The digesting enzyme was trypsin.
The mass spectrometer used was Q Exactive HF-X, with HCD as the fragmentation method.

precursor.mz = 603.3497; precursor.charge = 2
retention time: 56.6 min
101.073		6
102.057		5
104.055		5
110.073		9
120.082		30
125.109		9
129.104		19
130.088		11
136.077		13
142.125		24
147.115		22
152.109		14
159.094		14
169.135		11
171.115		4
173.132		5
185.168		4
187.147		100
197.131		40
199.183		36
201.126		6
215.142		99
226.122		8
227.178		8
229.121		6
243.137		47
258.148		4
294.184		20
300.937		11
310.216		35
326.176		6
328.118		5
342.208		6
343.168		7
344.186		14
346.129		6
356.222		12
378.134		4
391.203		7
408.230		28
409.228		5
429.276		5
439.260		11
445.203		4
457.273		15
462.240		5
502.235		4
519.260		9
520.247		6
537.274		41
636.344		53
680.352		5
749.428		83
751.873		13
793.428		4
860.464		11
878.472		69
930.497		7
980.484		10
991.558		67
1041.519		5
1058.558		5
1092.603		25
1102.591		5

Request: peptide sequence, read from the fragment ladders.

The precursor at m/z 603.3497, charge 2+, has a neutral mass of 1204.685 Da.

y ions, from the C-terminus, starting at water plus a proton (19.018):
y1 147.115: +128.097 = K
y2 294.184: +147.069 = F
y3 408.230: +114.046 = N
y4 537.274: +129.044 = E
y5 636.344: +99.070 = V
y6 749.428: +113.084 = L/I
y7 878.472: +129.044 = E
y8 991.558: +113.086 = L/I
y9 1092.603: +101.045 = T
Gap between the last y ion and the whole peptide (MH+): 113.09 = L/I

Take a proton (1.007) as the start and read the b series from the N-terminus:
b2 215.142: +214.135 = a gap that could be L/I + T
b4 457.273: +242.131 = a gap that could be E + L/I, or K + N

Matched to LTLELVENFK, 1204.670 Da calc. Caveat: nothing in these steps tells L from I.

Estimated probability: 99%
Fragment ions: 147.115 y1, 294.184 y2, 408.230 y3, 537.274 y4, 636.344 y5, 749.428 y6, 878.472 y7, 991.558 y8, 1092.603 y9, 215.142 b2, 457.273 b4, 129.104 y1-H2O, 130.088 y1-NH3, 391.203 y3-NH3, 519.260 y4-H2O, 520.247 y4-NH3, 860.464 y7-H2O, 197.131 b2-H2O, 310.216 b3-H2O, 439.260 b4-H2O, 187.147 a2, 429.276 a4, 201.126 int. VE-CO, 229.121 int. VE, 243.137 int. LE, 326.176 int. TLE-H2O, 342.208 int. ELV, 343.168 int. VEN, 344.186 int. TLE, 356.222 int. LEL, 102.057 E immonium, 120.082 F immonium